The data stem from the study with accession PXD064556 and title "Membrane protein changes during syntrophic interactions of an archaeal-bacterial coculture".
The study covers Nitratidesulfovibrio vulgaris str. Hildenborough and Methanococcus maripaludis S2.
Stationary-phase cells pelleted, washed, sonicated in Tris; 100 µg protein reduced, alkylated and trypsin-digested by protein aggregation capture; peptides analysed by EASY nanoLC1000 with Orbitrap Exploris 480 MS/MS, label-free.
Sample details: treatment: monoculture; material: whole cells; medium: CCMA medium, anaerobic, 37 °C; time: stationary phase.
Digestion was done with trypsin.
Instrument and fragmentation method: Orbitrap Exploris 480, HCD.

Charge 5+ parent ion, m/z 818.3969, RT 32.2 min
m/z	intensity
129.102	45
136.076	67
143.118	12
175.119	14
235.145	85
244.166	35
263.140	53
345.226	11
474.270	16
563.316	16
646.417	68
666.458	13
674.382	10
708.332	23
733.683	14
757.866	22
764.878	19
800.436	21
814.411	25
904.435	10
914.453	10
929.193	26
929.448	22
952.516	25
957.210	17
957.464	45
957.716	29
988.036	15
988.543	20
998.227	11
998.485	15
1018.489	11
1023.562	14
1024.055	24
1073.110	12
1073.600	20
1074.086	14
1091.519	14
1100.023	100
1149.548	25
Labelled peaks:
- 175.119: y1 +R
- 345.226: y3 +GI
- 474.270: y4 +E
- 674.382: y6 +TV
- 904.435: y8 +DD
- 1018.489: y9 +N
- 1100.023: y20(2+)
- 733.683: y20(3+)
- 1149.548: y21(2+) +V
- 957.464: y26(3+)
- 263.140: b2 +VY
- 1091.519: y20-NH3(2+)
- 235.145: a2
- 136.076: immonium Y
ID: VYITSQNHGFATDDKIVPAGSELMHMNLNDDTVEGIR [0.45]; alternatively VYLTSQNHGFATDDKIVPAGSELMHMNLNDDTVEGIR [0.45]
Mass alone cannot separate the I and L versions.
Neutral mass: 4086.948 Da